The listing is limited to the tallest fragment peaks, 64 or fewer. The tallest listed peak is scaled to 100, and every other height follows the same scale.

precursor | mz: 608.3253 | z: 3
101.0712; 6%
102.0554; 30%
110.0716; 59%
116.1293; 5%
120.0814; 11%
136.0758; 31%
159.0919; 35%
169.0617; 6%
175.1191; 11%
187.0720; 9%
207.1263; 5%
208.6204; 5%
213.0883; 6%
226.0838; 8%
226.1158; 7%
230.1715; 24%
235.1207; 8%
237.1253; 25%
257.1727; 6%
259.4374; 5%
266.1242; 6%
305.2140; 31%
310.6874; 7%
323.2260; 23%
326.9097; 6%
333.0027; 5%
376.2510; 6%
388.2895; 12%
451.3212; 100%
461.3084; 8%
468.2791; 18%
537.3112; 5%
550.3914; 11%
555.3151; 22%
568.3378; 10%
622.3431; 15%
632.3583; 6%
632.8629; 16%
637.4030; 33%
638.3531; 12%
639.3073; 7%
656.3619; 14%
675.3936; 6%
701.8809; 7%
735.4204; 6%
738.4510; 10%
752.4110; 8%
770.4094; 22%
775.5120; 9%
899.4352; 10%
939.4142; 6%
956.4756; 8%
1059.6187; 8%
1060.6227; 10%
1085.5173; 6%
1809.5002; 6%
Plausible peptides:
#1 (tmtpro)-YSTNEGETWK(tmtpro) (confident, 99%)
Modifications: a TMTpro tag on the N-terminus and a TMTpro tag on K10 | Chemical formula: C69[13C]14H125N15[15N]4O26 | Calculated monoisotopic mass: 1821.9394 Da | Precursor error: +8.0 ppm | Share of listed intensity explained: 51% | Cleavages seen: 9 of 9 | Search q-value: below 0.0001 | Protein's organism: Mus musculus | Measured neutral mass: 1821.954 Da
Peak identities:
* 102.0554 = imm(E)
* 136.0758 = imm(Y)
* 159.0919 = imm(W)
* 169.0617 = int. EG-H2O
* 187.0720 = int. EG
* 305.2140 = whole tag
* 310.6874 = y2-NH3++
* 451.3212 = y1
* 468.2791 = b1
* 537.3112 = b2-H2O
* 555.3151 = b2
* 637.4030 = y2
* 638.3531 = b3-H2O
* 656.3619 = b3
* 738.4510 = y3
* 770.4094 = b4
* 899.4352 = b5
* 956.4756 = b6
* 1085.5173 = b7

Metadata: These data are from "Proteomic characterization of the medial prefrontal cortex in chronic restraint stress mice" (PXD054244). In terms of species, the sample is from Mus musculus. Sample conditions: material: medial prefrontal cortex. The protease here was trypsin. The peptides were measured on Orbitrap Fusion Lumos.